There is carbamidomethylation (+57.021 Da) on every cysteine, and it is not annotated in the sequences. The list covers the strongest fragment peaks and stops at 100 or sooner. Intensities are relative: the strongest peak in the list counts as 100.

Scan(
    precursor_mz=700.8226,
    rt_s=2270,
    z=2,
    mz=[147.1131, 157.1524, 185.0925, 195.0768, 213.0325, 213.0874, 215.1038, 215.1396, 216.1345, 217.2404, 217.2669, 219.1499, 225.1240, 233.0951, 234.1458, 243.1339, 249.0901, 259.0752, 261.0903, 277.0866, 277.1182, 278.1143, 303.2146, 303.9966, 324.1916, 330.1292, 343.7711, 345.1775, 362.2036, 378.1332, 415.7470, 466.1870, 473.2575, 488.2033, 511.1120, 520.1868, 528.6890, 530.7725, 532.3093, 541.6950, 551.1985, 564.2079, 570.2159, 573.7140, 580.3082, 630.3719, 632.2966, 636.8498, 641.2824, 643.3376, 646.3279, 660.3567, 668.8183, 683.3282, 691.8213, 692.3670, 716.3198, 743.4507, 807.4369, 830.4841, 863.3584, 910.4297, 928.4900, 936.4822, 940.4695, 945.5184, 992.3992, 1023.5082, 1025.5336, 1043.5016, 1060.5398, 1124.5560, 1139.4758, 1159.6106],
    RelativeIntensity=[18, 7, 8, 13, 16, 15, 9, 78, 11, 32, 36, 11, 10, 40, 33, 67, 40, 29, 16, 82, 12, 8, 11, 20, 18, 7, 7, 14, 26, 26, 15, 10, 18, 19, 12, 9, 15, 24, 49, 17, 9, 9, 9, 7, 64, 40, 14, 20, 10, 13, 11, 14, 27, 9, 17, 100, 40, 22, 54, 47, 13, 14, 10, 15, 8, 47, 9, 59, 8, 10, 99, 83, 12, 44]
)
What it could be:
1. M(+15.99)ETSEFQGLQSK, near certain
Molecular formula: C58H93N15O23S
Precursor mass error: +1.2 ppm
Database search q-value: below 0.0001
Protein match: Inhibitor of nuclear factor kappa-B kinase-interacting protein (IKBIP, A2VE53)
Protein positions: 80-91
Protein's organism: Bos taurus
Observed mass: 1399.631 Da
Residues the ladder does not order: M1-E2, G8-L9
Peak assignments:
mz,ion
147.1131,y(1)
234.1458,y(2)
362.2036,y(3)
532.3093,y(5)
660.3567,y(6)
807.4369,y(7)
936.4822,y(8)
1023.5082,y(9)
1124.5560,y(10)
277.0866,b(2)
378.1332,b(3)
216.1345,y(2)-H2O
345.1775,y(3)-NH3
643.3376,y(6)-NH3
213.0874,b(2)-CH4SO
259.0752,b(2)-H2O
249.0901,a(2)
668.8183,precursor-CH4SO++
691.8213,precursor-H2O++

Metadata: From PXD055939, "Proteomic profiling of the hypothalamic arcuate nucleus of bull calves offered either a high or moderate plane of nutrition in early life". The sample analysed here came from Bos taurus. Experimental condition: material: hypothalamic arcuate nucleus. The peptides result from digestion with trypsin. Setup: Q Exactive HF, HCD.